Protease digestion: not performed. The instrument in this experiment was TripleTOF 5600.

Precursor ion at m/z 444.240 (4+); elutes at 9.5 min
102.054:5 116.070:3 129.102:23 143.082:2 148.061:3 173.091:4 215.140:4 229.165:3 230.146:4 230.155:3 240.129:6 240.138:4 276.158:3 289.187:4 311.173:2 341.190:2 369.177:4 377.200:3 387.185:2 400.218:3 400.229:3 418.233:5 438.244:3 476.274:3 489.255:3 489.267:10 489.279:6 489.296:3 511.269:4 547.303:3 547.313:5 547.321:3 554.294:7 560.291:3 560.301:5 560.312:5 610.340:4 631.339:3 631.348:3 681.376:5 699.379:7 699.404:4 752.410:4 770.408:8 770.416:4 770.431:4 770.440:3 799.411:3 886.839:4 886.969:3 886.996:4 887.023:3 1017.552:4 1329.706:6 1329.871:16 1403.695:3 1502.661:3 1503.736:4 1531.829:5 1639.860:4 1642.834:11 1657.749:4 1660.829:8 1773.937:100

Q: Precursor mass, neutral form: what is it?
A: Taking the proton mass 1.00728 off the m/z and then multiplying by 4 gives 1772.931 Da.

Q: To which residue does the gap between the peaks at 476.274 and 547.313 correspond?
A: Gap 71.039: alanine (A), residue mass 71.037.

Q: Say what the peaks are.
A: 1642.834 y15-H2O; 1660.829 y15; 554.294 y15+++; 699.379 b13++; 547.313 y5; 102.054 imm E; 1017.552 y10; 215.140 a2; 511.269 y14+++; 276.158 y2; 438.244 y8++; 377.200 y3; 1403.695 y13; 148.061 y1; 476.274 y4

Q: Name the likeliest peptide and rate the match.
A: IEKEEQAAAEKAVTKE
Match confidence: 99%